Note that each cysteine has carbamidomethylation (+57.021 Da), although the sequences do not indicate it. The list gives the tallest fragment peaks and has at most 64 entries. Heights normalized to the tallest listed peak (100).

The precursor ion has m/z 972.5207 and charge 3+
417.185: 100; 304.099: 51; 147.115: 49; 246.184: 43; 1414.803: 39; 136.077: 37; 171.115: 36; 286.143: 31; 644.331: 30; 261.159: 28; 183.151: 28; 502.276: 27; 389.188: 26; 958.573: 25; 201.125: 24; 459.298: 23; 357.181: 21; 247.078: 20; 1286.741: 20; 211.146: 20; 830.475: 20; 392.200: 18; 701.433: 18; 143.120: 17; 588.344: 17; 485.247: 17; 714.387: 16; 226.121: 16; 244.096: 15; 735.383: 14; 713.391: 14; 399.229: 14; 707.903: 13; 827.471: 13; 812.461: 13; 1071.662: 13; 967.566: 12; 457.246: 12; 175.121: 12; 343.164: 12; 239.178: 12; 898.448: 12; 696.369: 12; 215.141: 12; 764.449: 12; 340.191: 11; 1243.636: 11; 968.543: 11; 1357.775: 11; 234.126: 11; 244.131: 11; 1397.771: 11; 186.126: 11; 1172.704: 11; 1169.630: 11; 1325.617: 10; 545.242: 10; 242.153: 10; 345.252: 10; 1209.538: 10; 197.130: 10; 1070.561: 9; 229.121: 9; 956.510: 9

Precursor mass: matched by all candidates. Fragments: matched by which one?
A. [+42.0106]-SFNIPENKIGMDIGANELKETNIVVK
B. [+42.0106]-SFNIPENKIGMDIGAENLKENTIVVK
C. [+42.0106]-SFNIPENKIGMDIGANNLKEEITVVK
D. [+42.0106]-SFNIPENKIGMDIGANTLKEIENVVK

D, sequence [+42.0106]-SFNIPENKIGMDIGANTLKEIENVVK. Number of matched b and y ions: 9 for A, 8 for B, 9 for C and 15 for D.

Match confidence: very strong, 99%
Peak labels: 147.115 [y1], 242.153 [IGA internal], 246.184 [y2], 286.143 [DIG internal], 304.099 [GMD internal], 340.191 [IPE internal], 343.164 [ENV internal], 345.252 [y3], 357.181 [IEN internal], 417.185 [IGMD internal], 459.298 [y4], 588.344 [y5], 701.433 [y6], 707.903 [y13^2+], 764.449 [y14^2+], 812.461 [y7-H2O], 830.475 [y7], 958.573 [y8], 1071.662 [y9], 1172.704 [y10], 1286.741 [y11], 1357.775 [y12], 1397.771 [y13-NH3], 1414.803 [y13]